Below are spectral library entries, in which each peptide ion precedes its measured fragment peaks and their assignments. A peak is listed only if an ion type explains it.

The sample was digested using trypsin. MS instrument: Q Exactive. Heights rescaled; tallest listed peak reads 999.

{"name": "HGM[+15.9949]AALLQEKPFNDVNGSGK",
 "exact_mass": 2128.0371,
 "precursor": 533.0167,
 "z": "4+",
 "mz": [157.133, 171.565, 185.130, 186.124, 187.108, 195.088, 204.134, 207.086, 217.135, 230.112, 240.099, 240.135, 242.150, 242.603, 245.130, 258.109, 258.147, 291.166, 324.111, 342.123, 348.188, 359.173, 385.164, 413.161, 420.198, 445.208, 456.205, 462.233, 474.200, 484.198, 561.297, 569.290, 597.281, 676.334, 701.342, 701.838, 710.362, 766.896, 790.373, 937.446, 1017.464, 1034.490],
 "abundance": [67, 78, 36, 46, 72, 213, 175, 36, 58, 40, 155, 326, 186, 65, 44, 82, 41, 89, 57, 196, 291, 55, 51, 789, 344, 159, 83, 658, 217, 837, 229, 188, 999, 165, 68, 234, 168, 69, 59, 83, 89, 852],
 "label": ["internal AL-CO", "b3(2+)", "internal AL", "y2-H2O", "y2-NH3", "b2", "y2", "b4(2+)", "internal PF-CO", "internal QE-CO", "internal QE-H2O", "internal EK-H2O", "internal LQ", "b5(2+)", "internal PF", "internal QE", "internal EK", "y3", "b3-H2O", "b3", "y4", "internal PFN", "a4", "b4", "b5-CH4SO", "y5-NH3", "a5", "y5", "internal PFND", "b5", "y6", "a6", "b6", "y7", "y13-H2O(2+)", "y13-NH3(2+)", "b7", "y14(2+)", "y8", "y9", "y10-NH3", "y10"]}
Confidence in the match: 0.99